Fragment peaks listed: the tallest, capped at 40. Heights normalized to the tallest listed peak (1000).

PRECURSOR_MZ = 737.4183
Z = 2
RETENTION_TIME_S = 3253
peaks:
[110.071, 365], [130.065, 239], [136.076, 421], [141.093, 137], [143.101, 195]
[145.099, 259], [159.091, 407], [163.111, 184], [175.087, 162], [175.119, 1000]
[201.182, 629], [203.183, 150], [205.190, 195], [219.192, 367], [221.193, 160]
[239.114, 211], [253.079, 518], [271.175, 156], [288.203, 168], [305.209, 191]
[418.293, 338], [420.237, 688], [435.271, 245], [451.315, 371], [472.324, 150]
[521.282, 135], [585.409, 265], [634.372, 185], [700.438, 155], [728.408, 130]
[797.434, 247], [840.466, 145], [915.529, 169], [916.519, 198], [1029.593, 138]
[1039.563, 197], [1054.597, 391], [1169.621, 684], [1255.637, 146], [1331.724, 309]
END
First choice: (+304.21)-DTLYLEFLR
Certainty: 99%
Not ruled out: -
Molecular formula: C62[13C]7H108N15[15N]O19 | Monoisotopic mass: 1472.8182 Da | Error: +2.6 ppm | Explained intensity: 36% | Bonds covered: 7 of 8 | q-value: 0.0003 | Protein: Beta-galactosidase (C7M84_012111, A0A3R7PF85) | Observed mass: 1472.822 Da | Order not fixed by the main ion series: L5-E6
Explained peaks: 175.119 y(1); 420.237 b(1); 136.076 immonium Y; 1054.597 y(8); 797.434 b(4); 435.271 y(3); 1039.563 b(6); 634.372 b(3); 288.203 y(2); 271.175 y(2)-NH3; 840.466 y(6); 521.282 b(2); 728.408 prec-H2O^2

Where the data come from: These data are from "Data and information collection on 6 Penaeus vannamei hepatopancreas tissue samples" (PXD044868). Organism of origin: Penaeus vannamei. The sample: material: hepatopancreas; treatment: white spot syndrome virus infection; time: 12 h post infection. Digestion was done with trypsin. Which instrument? Q Exactive HF.